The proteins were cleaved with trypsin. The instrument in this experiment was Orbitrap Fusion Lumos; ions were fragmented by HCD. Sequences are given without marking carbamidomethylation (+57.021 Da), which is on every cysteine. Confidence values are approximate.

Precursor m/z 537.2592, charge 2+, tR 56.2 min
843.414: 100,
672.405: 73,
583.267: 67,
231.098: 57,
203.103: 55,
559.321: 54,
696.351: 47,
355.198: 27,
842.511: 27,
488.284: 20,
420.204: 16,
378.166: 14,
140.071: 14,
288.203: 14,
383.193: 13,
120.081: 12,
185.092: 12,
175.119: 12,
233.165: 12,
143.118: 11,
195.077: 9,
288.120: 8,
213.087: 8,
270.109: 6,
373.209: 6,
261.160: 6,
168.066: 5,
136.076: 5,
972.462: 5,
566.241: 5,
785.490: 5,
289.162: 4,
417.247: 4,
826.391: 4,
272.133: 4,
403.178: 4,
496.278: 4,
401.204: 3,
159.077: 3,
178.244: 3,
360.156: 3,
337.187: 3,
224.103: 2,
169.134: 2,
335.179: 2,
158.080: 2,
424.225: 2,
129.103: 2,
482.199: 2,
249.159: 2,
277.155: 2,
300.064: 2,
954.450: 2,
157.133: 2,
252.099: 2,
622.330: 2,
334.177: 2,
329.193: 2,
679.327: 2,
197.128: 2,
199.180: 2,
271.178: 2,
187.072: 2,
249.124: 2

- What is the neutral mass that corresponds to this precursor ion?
  Multiplying (m/z − 1.00728) by 2 gives a neutral mass of 1072.504 Da.

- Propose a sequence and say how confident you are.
  TEFLYMNR
How sure: 0.99

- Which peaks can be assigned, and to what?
  immonium F (120.081) | immonium Y (136.076) | y_1 (175.119) | a_2 (203.103) | b_2-H2O (213.087) | b_2 (231.098) | FL-CO internal (233.165) | LY-CO internal (249.159) | FL internal (261.160) | y_2-NH3 (272.133) | LY internal (277.155) | y_2 (289.162) | b_3-H2O (360.156) | b_3 (378.166) | y_3-NH3 (403.178) | y_3 (420.204) | FLY internal (424.225) | y_4-NH3 (566.241) | y_4 (583.267) | y_5-NH3 (679.327) | y_5 (696.351) | y_6-NH3 (826.391) | y_6 (843.414) | y_7-H2O (954.450) | y_7 (972.462)
Probably mixed in: ETGILAAELR, charge 2, m/z 536.80; its peaks: b_3 (288.120) | y_2 (288.203) | b_4 (401.204) | y_3 (417.247) | y_4 (488.284) | y_5 (559.321) | y_6 (672.405) | y_7 (785.490) | y_8 (842.511)